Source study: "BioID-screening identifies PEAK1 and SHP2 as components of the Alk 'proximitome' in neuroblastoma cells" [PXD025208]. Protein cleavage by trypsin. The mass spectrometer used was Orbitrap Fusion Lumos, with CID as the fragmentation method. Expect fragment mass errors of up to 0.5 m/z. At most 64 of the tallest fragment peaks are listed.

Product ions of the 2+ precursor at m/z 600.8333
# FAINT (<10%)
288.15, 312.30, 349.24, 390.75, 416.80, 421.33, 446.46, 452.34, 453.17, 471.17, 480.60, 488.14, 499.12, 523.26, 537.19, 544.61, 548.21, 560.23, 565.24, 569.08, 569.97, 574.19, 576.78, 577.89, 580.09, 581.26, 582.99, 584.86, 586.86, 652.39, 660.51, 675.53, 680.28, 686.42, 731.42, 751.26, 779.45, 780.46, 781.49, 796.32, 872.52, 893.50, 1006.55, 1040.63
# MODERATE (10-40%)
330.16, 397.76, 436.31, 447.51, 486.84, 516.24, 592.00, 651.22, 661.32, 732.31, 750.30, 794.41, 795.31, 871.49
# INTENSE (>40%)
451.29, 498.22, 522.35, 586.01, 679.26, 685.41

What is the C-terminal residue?
Lysine, i.e. K.

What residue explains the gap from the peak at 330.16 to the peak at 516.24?
The gap comes to 186.08. The residue that fits is tryptophan (W), residue mass 186.08.

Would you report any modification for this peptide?
Yes. Modification list: a TMTpro tag on K7.

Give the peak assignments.
m/z 522.35: y2
m/z 685.41: y3
m/z 451.29: y1
m/z 679.26: b5
m/z 498.22: b4-H2O
m/z 750.30: b6
m/z 592.00: precursor-H2O++
m/z 486.84: y5++
m/z 516.24: b4
m/z 661.32: b5-H2O
m/z 871.49: y4
m/z 436.31: y4++
m/z 732.31: b6-H2O
m/z 330.16: b3
m/z 680.28: b5 M+1
m/z 686.42: y3 M+1
m/z 523.26: y2 M+1
m/z 499.12: b4-H2O M+1
m/z 452.34: y1 M+1
m/z 751.26: b6 M+1
m/z 872.52: y4 M+1

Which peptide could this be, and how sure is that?
DLTWYAK[TMTpro], probability 99%